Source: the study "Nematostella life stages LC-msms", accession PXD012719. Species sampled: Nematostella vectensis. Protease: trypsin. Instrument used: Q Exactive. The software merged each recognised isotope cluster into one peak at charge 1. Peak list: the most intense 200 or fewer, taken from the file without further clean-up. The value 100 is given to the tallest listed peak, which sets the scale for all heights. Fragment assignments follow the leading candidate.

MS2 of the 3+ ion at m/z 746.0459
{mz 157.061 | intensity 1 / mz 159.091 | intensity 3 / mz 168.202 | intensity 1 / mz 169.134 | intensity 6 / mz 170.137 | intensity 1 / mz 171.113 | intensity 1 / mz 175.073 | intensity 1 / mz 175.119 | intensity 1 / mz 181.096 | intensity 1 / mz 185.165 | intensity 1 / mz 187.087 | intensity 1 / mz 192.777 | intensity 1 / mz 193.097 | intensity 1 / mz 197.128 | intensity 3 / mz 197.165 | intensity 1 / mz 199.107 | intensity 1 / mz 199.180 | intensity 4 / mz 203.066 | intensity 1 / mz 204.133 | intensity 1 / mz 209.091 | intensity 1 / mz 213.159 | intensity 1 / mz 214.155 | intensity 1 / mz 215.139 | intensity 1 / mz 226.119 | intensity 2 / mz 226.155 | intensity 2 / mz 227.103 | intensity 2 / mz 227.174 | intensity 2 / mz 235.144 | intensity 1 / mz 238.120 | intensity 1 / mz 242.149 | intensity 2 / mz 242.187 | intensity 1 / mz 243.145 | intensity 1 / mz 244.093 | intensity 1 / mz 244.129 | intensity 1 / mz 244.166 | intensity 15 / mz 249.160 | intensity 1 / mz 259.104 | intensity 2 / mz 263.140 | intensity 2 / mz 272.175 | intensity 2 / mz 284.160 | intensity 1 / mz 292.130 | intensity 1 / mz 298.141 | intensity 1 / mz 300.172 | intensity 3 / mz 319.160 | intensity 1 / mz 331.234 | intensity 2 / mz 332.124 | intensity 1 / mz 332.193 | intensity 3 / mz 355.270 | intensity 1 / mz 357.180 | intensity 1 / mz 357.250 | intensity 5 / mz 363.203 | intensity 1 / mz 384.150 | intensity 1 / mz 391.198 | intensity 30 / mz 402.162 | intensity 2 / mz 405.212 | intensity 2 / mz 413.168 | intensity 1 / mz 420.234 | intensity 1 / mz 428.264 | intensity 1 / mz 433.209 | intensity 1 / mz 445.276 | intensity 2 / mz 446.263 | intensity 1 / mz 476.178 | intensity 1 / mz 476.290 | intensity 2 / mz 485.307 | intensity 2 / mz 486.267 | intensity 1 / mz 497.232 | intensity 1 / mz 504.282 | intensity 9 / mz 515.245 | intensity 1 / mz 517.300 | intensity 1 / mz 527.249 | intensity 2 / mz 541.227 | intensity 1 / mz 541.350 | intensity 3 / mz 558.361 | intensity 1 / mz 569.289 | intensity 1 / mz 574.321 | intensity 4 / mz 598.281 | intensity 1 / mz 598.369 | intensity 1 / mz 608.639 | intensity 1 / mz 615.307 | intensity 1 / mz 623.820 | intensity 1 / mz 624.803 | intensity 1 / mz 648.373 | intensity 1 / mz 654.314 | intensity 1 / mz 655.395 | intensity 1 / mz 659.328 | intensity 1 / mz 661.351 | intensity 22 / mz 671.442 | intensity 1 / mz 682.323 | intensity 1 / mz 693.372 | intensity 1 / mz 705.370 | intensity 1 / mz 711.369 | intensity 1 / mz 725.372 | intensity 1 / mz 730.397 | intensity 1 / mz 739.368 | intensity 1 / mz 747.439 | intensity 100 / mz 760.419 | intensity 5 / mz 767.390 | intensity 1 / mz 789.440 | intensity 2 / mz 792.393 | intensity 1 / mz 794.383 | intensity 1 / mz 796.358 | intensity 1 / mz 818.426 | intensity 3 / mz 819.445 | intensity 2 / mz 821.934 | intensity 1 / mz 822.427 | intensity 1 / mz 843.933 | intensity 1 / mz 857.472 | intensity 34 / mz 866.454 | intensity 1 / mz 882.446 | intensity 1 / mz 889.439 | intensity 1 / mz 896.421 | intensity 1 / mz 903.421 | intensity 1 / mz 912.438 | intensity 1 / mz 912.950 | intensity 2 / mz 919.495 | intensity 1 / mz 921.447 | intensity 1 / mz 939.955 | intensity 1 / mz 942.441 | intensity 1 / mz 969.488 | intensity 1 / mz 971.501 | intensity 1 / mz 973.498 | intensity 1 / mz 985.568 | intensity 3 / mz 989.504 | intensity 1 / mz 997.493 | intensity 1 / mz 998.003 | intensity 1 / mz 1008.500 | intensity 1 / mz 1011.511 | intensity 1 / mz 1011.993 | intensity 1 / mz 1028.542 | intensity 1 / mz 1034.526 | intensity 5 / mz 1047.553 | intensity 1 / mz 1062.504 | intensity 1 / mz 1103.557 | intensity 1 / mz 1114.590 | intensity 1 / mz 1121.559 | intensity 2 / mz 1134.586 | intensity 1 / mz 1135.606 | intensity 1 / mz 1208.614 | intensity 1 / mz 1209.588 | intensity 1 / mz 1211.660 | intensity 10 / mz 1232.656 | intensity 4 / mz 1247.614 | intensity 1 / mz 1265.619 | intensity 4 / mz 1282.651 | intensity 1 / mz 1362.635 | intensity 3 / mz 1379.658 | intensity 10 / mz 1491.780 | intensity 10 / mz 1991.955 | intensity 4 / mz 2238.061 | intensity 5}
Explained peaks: 159.09 imm(W), 226.12 int. VSG-H2O, 242.19 b2, 244.09 int. GAD, 244.13 int. VSG, 259.10 int. SGN, 284.16 int. PVS, 331.23 y3, 391.20 int. LGGY, 420.23 y9-H2O²⁺, 428.26 b3, 446.26 y4, 486.27 y10²⁺, 517.30 y5, 527.25 int. PVSGAD, 541.35 b4, 574.32 y6, 598.37 b5, 624.80 b12-NH3²⁺, 655.40 b6, 659.33 y14²⁺, 661.35 y7, 760.42 y8, 857.47 y9, 896.42 y19-NH3²⁺, 919.50 b8, 971.50 y10, 1011.51 y11-NH3, 1028.54 y11, 1034.53 b9, 1103.56 b10-H2O, 1121.56 b10, 1247.61 b12-H2O, 1265.62 b12, 1362.64 b13-NH3, 1379.66 b13
Sequences that fit:
1. KLWLGGYTDSSGNPVSGADALK (near certain, 99%)
Modifications: none | Elemental formula: C99H154N26O33 | Precursor error: -0.6 ppm | Intensity explained: 36% | Source protein: Methyltransferase type 11 domain-containing protein (NEMVEDRAFT_v1g178601, A7RJ18) | Neutral mass: 2235.116 Da